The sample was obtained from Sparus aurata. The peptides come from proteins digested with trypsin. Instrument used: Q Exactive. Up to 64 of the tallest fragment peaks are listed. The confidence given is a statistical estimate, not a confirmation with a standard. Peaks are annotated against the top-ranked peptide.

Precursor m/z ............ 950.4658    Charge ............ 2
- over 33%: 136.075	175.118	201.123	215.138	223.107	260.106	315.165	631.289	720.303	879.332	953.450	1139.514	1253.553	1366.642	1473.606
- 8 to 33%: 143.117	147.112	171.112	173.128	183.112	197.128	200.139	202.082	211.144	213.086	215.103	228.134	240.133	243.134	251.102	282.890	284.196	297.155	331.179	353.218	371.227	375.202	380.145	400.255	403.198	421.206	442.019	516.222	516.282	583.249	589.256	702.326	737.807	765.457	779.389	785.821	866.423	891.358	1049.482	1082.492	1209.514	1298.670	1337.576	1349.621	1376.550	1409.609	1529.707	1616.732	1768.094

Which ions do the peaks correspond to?
175.12 is y1, 779.39 is y7, 866.42 is y8, 953.45 is y9, 1082.49 is y10, 1139.51 is y11, 1253.55 is y12, 1366.64 is y13, 1529.71 is y14, 1616.73 is y15, 171.11 is b2, 284.20 is b3, 371.23 is b4, 1349.62 is y13-NH3, 353.22 is b4-H2O, 516.28 is b5-H2O, 143.12 is a2, 136.08 is imm Y

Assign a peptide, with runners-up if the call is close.
GLLSYLNGESSTSTSIDR [high]
Probable second peptide in the scan: MAGVMAQC(cam)GGLEC(cam)MLNR, 2+, precursor 949.41. Ions: 260.11 is b3, 1049.48 is y9, 1209.51 is y10, 1337.58 is y11